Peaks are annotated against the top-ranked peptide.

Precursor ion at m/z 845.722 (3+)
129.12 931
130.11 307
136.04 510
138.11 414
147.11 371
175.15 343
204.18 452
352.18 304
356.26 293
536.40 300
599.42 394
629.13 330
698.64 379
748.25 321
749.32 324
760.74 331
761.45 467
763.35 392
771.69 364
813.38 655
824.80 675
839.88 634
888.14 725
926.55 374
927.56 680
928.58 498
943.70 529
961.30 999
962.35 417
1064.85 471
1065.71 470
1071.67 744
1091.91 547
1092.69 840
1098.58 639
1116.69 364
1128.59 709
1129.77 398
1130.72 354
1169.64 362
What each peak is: 129.12 [y1-H2O], 888.14 [y16(2+)], 813.38 [y7], 1098.58 [y10], 136.04 [immonium Y], 761.45 [b6], 698.64 [y6], 926.55 [y8], 147.11 [y1], 1116.69 [b9], 1169.64 [y11], 629.13 [y12(2+)], 748.25 [b13(2+)]
Top hit: M(ox)KDLQEPEEYSAGDLDHDLSVK
Chance of being right: 0.99
Other contenders: none in contention
PTMs: oxidation on M1; Elemental formula: C107H167N27O42S; Calculated monoisotopic mass: 2534.1483 Da; Intensity explained: 33%; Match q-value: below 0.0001; Taxon: Mus musculus; Neutral mass: 2534.144 Da

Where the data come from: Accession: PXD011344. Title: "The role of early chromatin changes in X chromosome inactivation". In terms of species, the sample is from Mus musculus. Sample conditions: strain: TX1072 female embryonic stem cell line or derived clone; material: embryonic stem cell nuclear extract; extract: anti-FLAG immunoprecipitation, on-bead digest. Digestion was done with trypsin. Which instrument and fragmentation? Orbitrap Fusion and HCD. Fragment m/z values are accurate only to about 0.5.